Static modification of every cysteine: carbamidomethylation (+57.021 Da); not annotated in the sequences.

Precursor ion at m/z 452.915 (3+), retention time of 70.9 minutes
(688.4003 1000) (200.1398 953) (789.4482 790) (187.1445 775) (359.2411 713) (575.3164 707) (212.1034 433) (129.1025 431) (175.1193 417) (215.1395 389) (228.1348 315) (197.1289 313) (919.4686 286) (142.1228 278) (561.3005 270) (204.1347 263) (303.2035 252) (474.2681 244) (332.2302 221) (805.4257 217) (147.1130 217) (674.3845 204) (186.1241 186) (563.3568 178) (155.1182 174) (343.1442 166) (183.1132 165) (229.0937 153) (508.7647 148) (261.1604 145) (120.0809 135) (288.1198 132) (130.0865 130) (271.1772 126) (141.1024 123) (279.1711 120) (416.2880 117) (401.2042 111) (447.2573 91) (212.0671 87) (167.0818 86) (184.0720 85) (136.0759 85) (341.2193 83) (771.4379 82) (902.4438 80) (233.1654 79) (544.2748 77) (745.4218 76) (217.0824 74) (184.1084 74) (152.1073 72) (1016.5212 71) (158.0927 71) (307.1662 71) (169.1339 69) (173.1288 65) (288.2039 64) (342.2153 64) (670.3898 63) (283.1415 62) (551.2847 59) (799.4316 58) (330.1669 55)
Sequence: NIIPNMLNDGKK
Estimated confidence: almost certain, 98%
Formula: C58H101N17O18S
Backbone bonds with an ion: 9 of 11
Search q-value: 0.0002
Protein: Glucose-1-phosphate adenylyltransferase (glgC, Q8RF63)
Residues: 225-236
Species: Fusobacterium nucleatum
Observed mass: 1355.723 Da
Order not shown by the fragments: N1-I2, G10-K11
Labelled peaks: 147.1130 (y1), 332.2302 (y3), 447.2573 (y4), 561.3005 (y5), 674.3845 (y6), 805.4257 (y7), 919.4686 (y8), 1016.5212 (y9), 508.7647 (y9^2), 228.1348 (b2), 341.2193 (b3), 129.1025 (y1-18), 130.0865 (y1-17), 544.2748 (y5-17), 902.4438 (y8-17), 200.1398 (a2), 343.1442 (int(PNM))

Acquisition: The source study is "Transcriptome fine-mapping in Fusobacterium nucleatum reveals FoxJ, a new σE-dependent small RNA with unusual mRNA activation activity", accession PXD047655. The sample material stems from Fusobacterium nucleatum subsp. nucleatum ATCC 23726. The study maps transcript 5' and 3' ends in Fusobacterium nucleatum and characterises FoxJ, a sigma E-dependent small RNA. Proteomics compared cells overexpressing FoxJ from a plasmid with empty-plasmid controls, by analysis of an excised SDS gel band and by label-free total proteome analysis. The sample: strain: ATCC 23726; material: cells; genome: NZ_CP028109.1. Protein cleavage by trypsin. Run on Orbitrap Fusion, fragmented with HCD.